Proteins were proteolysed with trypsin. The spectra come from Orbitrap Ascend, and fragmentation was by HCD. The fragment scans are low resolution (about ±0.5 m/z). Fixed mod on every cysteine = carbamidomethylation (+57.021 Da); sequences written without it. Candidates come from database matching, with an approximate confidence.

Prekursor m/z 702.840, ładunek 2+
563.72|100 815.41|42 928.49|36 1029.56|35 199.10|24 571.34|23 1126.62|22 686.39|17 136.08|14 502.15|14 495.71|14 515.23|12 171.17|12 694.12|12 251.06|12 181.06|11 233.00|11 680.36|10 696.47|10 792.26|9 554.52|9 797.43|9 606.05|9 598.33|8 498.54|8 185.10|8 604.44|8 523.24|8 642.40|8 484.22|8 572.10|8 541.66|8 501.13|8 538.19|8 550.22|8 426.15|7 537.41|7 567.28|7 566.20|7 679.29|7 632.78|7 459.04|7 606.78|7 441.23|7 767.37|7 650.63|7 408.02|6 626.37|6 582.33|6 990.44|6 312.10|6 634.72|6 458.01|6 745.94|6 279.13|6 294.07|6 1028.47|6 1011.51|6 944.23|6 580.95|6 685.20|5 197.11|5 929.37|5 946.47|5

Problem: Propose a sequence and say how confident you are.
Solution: YDPTIEDSYR[Label:13C(6)15N(4)]K[Label:13C(6)15N(2)] [99%]

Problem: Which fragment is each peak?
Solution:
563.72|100[y9(2+)] 815.41|42[y6] 928.49|36[y7] 1029.56|35[y8] 199.10|24[none] 571.34|23[y4] 1126.62|22[y9] 686.39|17[y5] 136.08|14[none] 502.15|14[none] 495.71|14[none] 515.23|12[y8(2+)] 171.17|12[none] 694.12|12[precursor-18(2+)] 251.06|12[a2] 181.06|11[none] 233.00|11[none] 680.36|10[none] 696.47|10[none] 792.26|9[none] 554.52|9[none] 797.43|9[y6-18] 606.05|9[none] 598.33|8[none] 498.54|8[none] 185.10|8[none] 604.44|8[none] 523.24|8[none] 642.40|8[none] 484.22|8[y3] 572.10|8[none] 541.66|8[none] 501.13|8[none] 538.19|8[none] 550.22|8[none] 426.15|7[none] 537.41|7[none] 567.28|7[none] 566.20|7[none] 679.29|7[none] 632.78|7[none] 459.04|7[none] 606.78|7[none] 441.23|7[none] 767.37|7[none] 650.63|7[none] 408.02|6[none] 626.37|6[none] 582.33|6[none] 990.44|6[none] 312.10|6[none] 634.72|6[none] 458.01|6[none] 745.94|6[none] 279.13|6[b2] 294.07|6[none] 1028.47|6[none] 1011.51|6[y8-18] 944.23|6[none] 580.95|6[none] 685.20|5[none] 197.11|5[none] 929.37|5[y7 isotope] 946.47|5[none]

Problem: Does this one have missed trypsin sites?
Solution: Zero missed sites.

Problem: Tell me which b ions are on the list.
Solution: b2.